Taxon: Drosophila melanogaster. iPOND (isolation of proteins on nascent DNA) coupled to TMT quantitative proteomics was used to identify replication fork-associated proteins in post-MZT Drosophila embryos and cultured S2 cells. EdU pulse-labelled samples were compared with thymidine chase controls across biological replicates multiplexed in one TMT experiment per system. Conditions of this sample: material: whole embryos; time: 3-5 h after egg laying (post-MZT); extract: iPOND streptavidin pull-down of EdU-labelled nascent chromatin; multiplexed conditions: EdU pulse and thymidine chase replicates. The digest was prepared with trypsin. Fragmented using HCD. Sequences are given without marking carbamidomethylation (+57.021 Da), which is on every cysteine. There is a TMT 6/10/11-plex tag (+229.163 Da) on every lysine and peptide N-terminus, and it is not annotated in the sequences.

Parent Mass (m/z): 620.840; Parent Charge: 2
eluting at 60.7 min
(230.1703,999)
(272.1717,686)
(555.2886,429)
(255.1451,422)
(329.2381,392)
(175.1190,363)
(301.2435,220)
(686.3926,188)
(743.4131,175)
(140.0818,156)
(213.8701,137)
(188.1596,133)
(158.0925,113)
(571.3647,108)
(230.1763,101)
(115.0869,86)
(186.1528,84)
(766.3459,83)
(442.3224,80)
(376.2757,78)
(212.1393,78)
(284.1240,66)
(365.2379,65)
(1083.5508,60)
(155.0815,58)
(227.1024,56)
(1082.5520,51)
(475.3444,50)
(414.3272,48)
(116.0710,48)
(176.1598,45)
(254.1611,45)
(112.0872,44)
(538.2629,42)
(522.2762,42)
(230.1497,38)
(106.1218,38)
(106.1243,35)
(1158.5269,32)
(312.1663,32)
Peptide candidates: {"VIEDGPEPR": "99%"}
Mods: only the fixed ones; Elemental formula: C51[13C]4H90N13[15N]O18; Calculated mass: 1239.6662 Da; Explained intensity: 75%; Cleavages seen: 7 of 8; Residues whose order the peaks leave open: P6-E7
Marked peaks: tag ion (230.17) | y2 (272.17) | y5 (555.29) | y2-NH3 (255.15) | b1 (329.24) | y1 (175.12) | a1 (301.24) | b4 (686.39) | b5 (743.41) | y1-NH3 (158.09) | b3 (571.36) | b2 (442.32) | internal GPE (284.12) | internal GP (155.08) | internal PE (227.10) | a2 (414.33) | y2-H2O (254.16) | R-NH3 immonium (112.09) | y5-NH3 (538.26)